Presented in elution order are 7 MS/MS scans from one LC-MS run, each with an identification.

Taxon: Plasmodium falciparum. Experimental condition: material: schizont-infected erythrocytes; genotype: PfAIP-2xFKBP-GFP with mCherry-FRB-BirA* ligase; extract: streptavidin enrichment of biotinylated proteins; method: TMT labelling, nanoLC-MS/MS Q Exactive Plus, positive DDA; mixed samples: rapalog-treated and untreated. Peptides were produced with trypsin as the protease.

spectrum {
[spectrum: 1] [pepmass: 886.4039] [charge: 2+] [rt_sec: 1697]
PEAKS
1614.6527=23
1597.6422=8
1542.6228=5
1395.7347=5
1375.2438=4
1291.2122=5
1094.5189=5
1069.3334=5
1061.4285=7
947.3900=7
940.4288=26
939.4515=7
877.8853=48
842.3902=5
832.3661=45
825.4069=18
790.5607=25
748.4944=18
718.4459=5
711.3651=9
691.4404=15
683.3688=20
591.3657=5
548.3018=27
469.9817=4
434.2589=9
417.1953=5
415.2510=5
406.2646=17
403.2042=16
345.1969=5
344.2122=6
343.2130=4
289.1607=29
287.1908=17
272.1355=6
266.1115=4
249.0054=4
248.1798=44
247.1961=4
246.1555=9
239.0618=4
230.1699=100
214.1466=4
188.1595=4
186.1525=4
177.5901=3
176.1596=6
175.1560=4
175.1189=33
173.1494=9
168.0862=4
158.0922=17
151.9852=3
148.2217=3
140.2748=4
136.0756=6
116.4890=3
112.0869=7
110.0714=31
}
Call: [+229.1629]-GFNYNN[+0.9840]NSNNNNR
Match confidence: fairly high
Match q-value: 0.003 | Measured neutral mass: 1770.793 Da
Peak assignments: y(1) at 175.1189, y(2) at 289.1607, y(3) at 403.2042, y(7) at 832.3661, y(8) at 947.3900, y(9) at 1061.4285, b(1) at 287.1908, b(2) at 434.2589, b(3) at 548.3018, b(4) at 711.3651, b(5) at 825.4069, b(6) at 940.4288, y(1)-17 at 158.0922, y(2)-17 at 272.1355, a(2) at 406.2646, a(4) at 683.3688, prec-17^2+ at 877.8853, immonium R-17 at 112.0869, immonium Y at 136.0756, whole tag at 230.1699

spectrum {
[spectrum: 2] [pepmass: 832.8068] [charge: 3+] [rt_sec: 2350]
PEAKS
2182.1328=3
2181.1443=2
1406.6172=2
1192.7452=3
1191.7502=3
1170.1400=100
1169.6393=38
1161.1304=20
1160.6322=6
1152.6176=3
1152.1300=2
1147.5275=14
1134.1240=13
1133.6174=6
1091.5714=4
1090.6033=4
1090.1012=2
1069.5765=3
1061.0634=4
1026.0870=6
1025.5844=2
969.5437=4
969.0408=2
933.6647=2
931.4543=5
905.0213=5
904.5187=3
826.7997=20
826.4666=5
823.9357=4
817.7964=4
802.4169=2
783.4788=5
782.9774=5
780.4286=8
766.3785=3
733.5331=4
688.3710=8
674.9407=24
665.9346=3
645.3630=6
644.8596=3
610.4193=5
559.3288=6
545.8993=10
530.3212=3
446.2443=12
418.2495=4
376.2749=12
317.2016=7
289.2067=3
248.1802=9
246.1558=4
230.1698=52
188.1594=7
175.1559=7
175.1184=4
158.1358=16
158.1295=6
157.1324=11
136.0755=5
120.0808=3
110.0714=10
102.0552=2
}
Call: [+229.1629]-SELENETDEEK[+229.1629]K[+229.1629]K[+229.1629] picked at isotope +1
Match confidence: high
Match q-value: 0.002 | Measured neutral mass: 2495.399 Da (M+1 peak)
Peak assignments: y(1) at 376.2749, y(2) at 733.5331, y(3)^2+ at 545.8993, y(4)^2+ at 610.4193, y(5)^2+ at 674.9407, y(7)^2+ at 782.9774, y(9)^2+ at 904.5187, y(10)^2+ at 969.0408, y(11)^2+ at 1025.5844, y(12)^2+ at 1090.1012, b(1) at 317.2016, b(2) at 446.2443, b(3) at 559.3288, b(4) at 688.3710, b(5) at 802.4169, b(6) at 931.4543, b(8) at 1147.5275, y(5)-18^2+ at 665.9346, a(1) at 289.2067, a(2) at 418.2495, prec-18^3+ at 826.4666, prec-17^3+ at 826.7997, immonium E at 102.0552, whole tag at 230.1698, y(7)^2+ iso1 at 783.4788, y(9)^2+ iso1 at 905.0213, y(10)^2+ iso1 at 969.5437, y(11)^2+ iso1 at 1026.0870, y(12)^2+ iso1 at 1090.6033

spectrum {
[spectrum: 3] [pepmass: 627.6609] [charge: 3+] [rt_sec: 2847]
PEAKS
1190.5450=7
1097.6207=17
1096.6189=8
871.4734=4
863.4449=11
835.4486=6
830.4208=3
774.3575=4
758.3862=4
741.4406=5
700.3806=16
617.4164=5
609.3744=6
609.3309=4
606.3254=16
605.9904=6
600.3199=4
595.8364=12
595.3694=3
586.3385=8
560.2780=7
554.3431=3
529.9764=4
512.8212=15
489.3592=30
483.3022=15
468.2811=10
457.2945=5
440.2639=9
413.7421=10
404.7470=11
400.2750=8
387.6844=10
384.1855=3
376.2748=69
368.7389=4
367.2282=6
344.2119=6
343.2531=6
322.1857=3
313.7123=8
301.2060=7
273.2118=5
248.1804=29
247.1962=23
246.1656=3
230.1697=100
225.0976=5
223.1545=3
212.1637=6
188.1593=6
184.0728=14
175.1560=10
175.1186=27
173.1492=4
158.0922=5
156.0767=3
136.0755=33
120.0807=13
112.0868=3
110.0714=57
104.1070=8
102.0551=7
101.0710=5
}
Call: [+229.1629]-NIENYM[+15.9949]EDHIK[+229.1629] picked at isotope +1
Match confidence: high
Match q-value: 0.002 | Measured neutral mass: 1879.961 Da (M+1 peak)
Peak assignments: y(1) at 376.2748, y(2) at 489.3592, y(3)^2+ at 313.7123, y(4) at 741.4406, b(1) at 344.2119, b(2) at 457.2945, b(3) at 586.3385, b(4) at 700.3806, b(5) at 863.4449, b(8)-64 at 1190.5450, a(5) at 835.4486, prec-64^3+ at 605.9904, immonium E at 102.0551, immonium H at 110.0714, immonium Y at 136.0755, whole tag at 230.1697, prec-64^3+ iso1 at 606.3254

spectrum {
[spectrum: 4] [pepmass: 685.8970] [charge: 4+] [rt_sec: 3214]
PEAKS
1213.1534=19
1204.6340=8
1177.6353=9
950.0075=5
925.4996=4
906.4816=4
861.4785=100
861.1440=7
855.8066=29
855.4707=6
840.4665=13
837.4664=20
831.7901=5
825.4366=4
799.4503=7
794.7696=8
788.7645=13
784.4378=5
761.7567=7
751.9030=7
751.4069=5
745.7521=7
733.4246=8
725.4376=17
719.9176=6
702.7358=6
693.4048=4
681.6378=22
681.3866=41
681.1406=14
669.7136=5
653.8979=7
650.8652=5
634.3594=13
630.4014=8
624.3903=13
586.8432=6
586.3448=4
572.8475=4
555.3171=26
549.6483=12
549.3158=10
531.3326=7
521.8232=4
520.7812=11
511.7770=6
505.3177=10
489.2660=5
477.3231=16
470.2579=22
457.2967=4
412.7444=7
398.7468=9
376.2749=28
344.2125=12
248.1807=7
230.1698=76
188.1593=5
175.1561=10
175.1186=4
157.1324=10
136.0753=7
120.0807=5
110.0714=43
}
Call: [+229.1629]-NLNK[+229.1629]NEESNFK[+229.1629]VEEK[+229.1629] picked at isotope +2
Match confidence: fairly high
Measured neutral mass: 2739.559 Da (M+2 peak)
Peak assignments: y(1) at 376.2749, y(2) at 505.3177, y(3) at 634.3594, y(4) at 733.4246, y(8)^2+ at 719.9176, y(9)^2+ at 784.4378, b(1) at 344.2125, b(2) at 457.2967, b(5)^2+ at 521.8232, b(6)^2+ at 586.3448, b(7)^2+ at 650.8652, b(9)^2+ at 751.4069, prec-17^4+ at 681.1406, immonium F at 120.0807, whole tag at 230.1698, b(6)^2+ iso1 at 586.8432, prec-17^4+ iso1 at 681.3866, prec-17^4+ iso2 at 681.6378, b(9)^2+ iso1 at 751.9030

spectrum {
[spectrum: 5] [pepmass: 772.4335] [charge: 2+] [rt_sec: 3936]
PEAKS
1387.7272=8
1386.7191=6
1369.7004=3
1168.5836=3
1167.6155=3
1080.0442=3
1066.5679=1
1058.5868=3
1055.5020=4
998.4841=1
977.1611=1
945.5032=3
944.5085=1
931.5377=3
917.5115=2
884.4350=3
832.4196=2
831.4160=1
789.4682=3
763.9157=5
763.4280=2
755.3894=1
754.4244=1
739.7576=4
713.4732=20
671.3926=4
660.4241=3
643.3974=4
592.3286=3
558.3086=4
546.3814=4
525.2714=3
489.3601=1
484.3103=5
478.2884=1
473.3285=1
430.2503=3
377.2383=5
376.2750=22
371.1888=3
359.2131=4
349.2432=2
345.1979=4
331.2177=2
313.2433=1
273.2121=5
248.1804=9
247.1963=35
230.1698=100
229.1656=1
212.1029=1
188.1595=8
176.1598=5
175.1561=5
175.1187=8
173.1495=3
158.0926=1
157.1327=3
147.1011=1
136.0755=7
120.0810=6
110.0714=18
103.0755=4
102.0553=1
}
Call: [+229.1629]-FTNYENGIK[+229.1629]
Match confidence: high
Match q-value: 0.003 | Measured neutral mass: 1542.852 Da | Cleavage: one end was not made by the enzyme
Peak assignments: y(1) at 376.2750, y(2) at 489.3601, y(3) at 546.3814, y(4) at 660.4241, y(5) at 789.4682, y(7) at 1066.5679, y(8) at 1167.6155, b(1) at 377.2383, b(2) at 478.2884, b(3) at 592.3286, b(4) at 755.3894, b(5) at 884.4350, b(6) at 998.4841, b(7) at 1055.5020, b(8) at 1168.5836, y(4)-17 at 643.3974, y(7)-17^2+ at 525.2714, a(1) at 349.2432, prec-18^2+ at 763.4280, prec-17^2+ at 763.9157, immonium E at 102.0553, immonium F at 120.0810, immonium Y at 136.0755, whole tag at 230.1698

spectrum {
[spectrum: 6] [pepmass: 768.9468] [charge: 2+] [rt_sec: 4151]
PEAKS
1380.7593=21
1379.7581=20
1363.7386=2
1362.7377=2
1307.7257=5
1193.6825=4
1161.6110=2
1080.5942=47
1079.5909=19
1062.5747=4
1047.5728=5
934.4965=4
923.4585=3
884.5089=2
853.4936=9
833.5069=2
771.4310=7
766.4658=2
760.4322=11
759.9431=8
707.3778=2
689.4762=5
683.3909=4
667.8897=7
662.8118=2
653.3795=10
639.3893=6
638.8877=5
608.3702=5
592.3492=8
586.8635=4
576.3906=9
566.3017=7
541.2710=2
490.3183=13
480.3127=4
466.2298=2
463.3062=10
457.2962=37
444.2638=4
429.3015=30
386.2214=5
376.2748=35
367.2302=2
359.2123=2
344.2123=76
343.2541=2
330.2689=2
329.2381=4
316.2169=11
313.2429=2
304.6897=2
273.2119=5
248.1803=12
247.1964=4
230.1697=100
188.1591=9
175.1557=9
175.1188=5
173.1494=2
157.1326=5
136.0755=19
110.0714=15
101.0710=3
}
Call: [+229.1629]-NIPESLYNK[+229.1629] picked at isotope +1
Match confidence: high
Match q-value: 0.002 | Measured neutral mass: 1535.879 Da (M+1 peak)
Peak assignments: y(1) at 376.2748, y(2) at 490.3183, y(3) at 653.3795, y(4) at 766.4658, y(5) at 853.4936, y(7) at 1079.5909, b(1) at 344.2123, b(2) at 457.2962, b(4) at 683.3909, a(1) at 316.2169, a(2) at 429.3015, immonium Y at 136.0755, whole tag at 230.1697, y(7) iso1 at 1080.5942

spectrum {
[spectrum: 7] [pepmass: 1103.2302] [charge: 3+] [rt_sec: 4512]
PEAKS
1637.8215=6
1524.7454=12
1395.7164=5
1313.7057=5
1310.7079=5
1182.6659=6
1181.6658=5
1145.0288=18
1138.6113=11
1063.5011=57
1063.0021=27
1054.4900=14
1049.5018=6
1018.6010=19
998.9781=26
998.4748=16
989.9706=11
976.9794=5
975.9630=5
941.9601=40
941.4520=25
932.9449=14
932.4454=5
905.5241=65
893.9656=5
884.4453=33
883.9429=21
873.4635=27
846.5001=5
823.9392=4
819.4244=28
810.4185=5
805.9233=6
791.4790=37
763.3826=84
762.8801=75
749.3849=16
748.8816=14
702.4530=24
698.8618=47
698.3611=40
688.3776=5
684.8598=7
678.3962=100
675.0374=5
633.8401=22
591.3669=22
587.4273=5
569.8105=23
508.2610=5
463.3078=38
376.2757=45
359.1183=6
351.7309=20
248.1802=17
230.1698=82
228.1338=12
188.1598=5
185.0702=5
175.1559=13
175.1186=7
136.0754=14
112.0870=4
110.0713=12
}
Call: [+229.1629]-K[+229.1629]DGSYEQEEIEDNEYINISQSK[+229.1629] picked at isotope +2
Match confidence: fairly high
Other possibilities: [+229.1629]-K[+229.1629]DGSYEQEEIEDN[+0.9840]EYINISQSK[+229.1629] picked at isotope +1 (very low)
The 1 Da shift has two readings: isotope or deamidation.
Measured neutral mass: 3306.669 Da (M+2 peak)
Peak assignments (best match): y(1) at 376.2757, y(2) at 463.3078, y(3) at 591.3669, y(4) at 678.3962, y(5) at 791.4790, y(6) at 905.5241, y(7) at 1018.6010, y(8) at 1181.6658, y(9) at 1310.7079, b(1) at 587.4273, b(2) at 702.4530, b(2)^2+ at 351.7309, b(4) at 846.5001, b(6) at 1138.6113, b(6)^2+ at 569.8105, b(7)^2+ at 633.8401, b(8) at 1395.7164, b(8)^2+ at 698.3611, b(9) at 1524.7454, b(9)^2+ at 762.8801, b(10) at 1637.8215, b(10)^2+ at 819.4244, b(11)^2+ at 883.9429, b(12)^2+ at 941.4520, b(13)^2+ at 998.4748, b(14)^2+ at 1063.0021, b(10)-18^2+ at 810.4185, b(12)-18^2+ at 932.4454, b(12)-17^2+ at 932.9449, b(13)-17^2+ at 989.9706, b(14)-17^2+ at 1054.4900, int(IN) at 228.1338, int(EDN) at 359.1183, immonium Y at 136.0754, whole tag at 230.1698, b(8)^2+ iso1 at 698.8618, b(9)^2+ iso1 at 763.3826, b(11)^2+ iso1 at 884.4453, b(12)^2+ iso1 at 941.9601, b(13)^2+ iso1 at 998.9781, b(14)^2+ iso1 at 1063.5011, y(8) iso1 at 1182.6659